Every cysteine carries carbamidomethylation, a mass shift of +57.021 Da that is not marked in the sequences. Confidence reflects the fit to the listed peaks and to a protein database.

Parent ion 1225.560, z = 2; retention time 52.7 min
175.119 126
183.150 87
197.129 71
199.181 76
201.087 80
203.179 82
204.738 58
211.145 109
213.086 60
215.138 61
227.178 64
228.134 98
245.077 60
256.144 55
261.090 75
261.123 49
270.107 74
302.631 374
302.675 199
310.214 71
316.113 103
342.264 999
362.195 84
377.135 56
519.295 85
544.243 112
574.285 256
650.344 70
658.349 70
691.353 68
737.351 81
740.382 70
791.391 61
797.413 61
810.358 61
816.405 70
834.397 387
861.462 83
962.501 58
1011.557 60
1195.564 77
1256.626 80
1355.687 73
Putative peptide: ADEMEAETAFVNMLTFMLQMK 0.90
Modifications: none | Molecular formula: C106H168N24O34S4 | Explained intensity: 11% | Cleavages seen: 7 of 20 | Protein's organism: Echinococcus multilocularis
Interpreted peaks:
175.119 126 n/a
183.150 87 n/a
197.129 71 n/a
199.181 76 n/a
201.087 80 n/a
203.179 82 n/a
204.738 58 n/a
211.145 109 n/a
213.086 60 n/a
215.138 61 n/a
227.178 64 n/a
228.134 98 n/a
245.077 60 n/a
256.144 55 n/a
261.090 75 n/a
261.123 49 y2-NH3
270.107 74 n/a
302.631 374 n/a
302.675 199 n/a
310.214 71 n/a
316.113 103 b3
342.264 999 n/a
362.195 84 n/a
377.135 56 n/a
519.295 85 y4
544.243 112 n/a
574.285 256 n/a
650.344 70 y5
658.349 70 n/a
691.353 68 n/a
737.351 81 n/a
740.382 70 n/a
791.391 61 n/a
797.413 61 y6
810.358 61 n/a
816.405 70 n/a
834.397 387 n/a
861.462 83 n/a
962.501 58 n/a
1011.557 60 y8
1195.564 77 n/a
1256.626 80 y10
1355.687 73 y11

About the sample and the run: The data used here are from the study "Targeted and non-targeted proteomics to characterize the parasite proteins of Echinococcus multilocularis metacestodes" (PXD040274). Species of origin: Echinococcus multilocularis. Conditions of this sample: material: metacestode vesicle tissue; method: nanoLC C18, Q Exactive, data-dependent label-free. Digestion enzyme: trypsin. Which fragmentation method? HCD.